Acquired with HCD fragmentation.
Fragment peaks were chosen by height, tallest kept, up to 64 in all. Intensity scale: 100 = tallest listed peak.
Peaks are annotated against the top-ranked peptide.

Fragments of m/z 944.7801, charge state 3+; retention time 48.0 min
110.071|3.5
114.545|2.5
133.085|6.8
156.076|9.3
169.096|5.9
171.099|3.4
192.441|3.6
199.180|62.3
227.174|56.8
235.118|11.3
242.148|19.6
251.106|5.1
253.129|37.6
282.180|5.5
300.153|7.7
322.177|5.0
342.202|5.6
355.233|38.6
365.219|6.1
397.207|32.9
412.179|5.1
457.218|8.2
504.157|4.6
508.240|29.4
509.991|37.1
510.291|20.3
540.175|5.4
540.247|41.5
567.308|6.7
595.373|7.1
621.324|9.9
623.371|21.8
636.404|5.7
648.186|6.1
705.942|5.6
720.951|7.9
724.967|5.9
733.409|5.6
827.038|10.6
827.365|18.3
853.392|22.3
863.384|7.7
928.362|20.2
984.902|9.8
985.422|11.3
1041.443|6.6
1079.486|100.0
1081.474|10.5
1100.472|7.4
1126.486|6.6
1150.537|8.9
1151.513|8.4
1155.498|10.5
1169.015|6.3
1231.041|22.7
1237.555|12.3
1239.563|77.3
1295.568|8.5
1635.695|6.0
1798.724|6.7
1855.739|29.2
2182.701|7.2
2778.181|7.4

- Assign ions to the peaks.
  156.076 [y1] | 253.129 [y2] | 457.218 [y4] | 853.392 [y8] | 1079.486 [y10] | 540.247 [y10 2+] | 1150.537 [y11] | 1237.555 [y12] | 1798.724 [y17] | 1855.739 [y18] | 928.362 [y18 2+] | 984.902 [y19 2+] | 1041.443 [y20 2+] | 1155.498 [y22 2+] | 1239.563 [y24 2+] | 227.174 [b2] | 355.233 [b3] | 636.404 [b6] | 235.118 [y2-H2O] | 199.180 [a2] | 169.096 [int PA] | 242.148 [int LQ] | 282.180 [int PAL] | 300.153 [int ALD] | 342.202 [int LDL] | 397.207 [int PALD] | 510.291 [int PALDL] | 623.371 [int PALDLL] | 110.071 [imm(H)]

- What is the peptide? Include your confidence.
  {"ILQPALDLLGSEDDDSAPETTGHGFPH": "99%"}

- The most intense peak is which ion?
  The peak at m/z 1079.486 is y10: the last 10 residues (PETTGHGFPH), charge 1+.

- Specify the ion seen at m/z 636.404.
  The annotation at m/z 636.404 is b6, which stands for the first 6 residues (ILQPAL), charge 1+.

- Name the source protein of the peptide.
  DNA-directed primase/polymerase protein (PRIMPOL, Q96LW4), residues 192 to 218.

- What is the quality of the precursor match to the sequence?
  Error in ppm: -2.3 (calculated m/z 944.7823).